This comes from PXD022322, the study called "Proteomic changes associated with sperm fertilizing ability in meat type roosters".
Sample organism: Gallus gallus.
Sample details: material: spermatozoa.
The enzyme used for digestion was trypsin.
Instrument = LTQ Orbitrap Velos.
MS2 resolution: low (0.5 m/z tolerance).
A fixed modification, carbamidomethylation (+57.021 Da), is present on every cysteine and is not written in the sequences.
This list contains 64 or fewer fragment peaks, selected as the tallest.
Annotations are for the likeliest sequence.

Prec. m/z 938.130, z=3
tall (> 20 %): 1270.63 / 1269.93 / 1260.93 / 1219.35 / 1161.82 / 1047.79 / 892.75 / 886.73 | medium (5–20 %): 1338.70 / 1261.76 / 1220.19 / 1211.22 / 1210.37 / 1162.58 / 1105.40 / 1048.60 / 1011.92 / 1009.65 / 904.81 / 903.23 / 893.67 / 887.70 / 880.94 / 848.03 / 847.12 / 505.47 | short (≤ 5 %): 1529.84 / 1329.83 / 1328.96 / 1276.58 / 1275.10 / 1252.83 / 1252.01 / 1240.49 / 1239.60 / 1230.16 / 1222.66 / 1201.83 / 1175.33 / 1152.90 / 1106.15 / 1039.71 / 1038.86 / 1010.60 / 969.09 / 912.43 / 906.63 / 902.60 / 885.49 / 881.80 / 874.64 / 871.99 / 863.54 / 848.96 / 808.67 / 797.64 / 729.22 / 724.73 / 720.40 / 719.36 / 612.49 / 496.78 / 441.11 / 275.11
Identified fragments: 1009.65 -> y8 | 505.47 -> y8^2 | 729.22 -> y12^2 | 797.64 -> y13^2 +H | 904.81 -> y15^2 +IT | 1047.79 -> y18^2 +ASK | 1105.40 -> y19^2 +D | 1161.82 -> y20^2 +L | 1219.35 -> y21^2 +D | 1269.93 -> y22^2 +T | 892.75 -> y23^3 +H | 275.11 -> b2 +HH | 719.36 -> b6 | 902.60 -> b16^2 | 863.54 -> y7-NH3 | 1260.93 -> y22-H2O^2 | 886.73 -> y23-H2O^3 | 1010.60 -> y8 isotope
Candidates, best first:
* HHTDLDASKITHGQFDERYVLSSR (confidence 99%)
Mods: none
Molecular formula: C121H186N38O40
Intensity explained: 63%
From protein: Creatine kinase S-type, mitochondrial (CKMT2, P11009)
Location: 141-164
Organism: Gallus gallus
Measured neutral mass: 2811.368 Da
Order taken from the database: A7-K9, I10-T11, G13-D16, E17-R24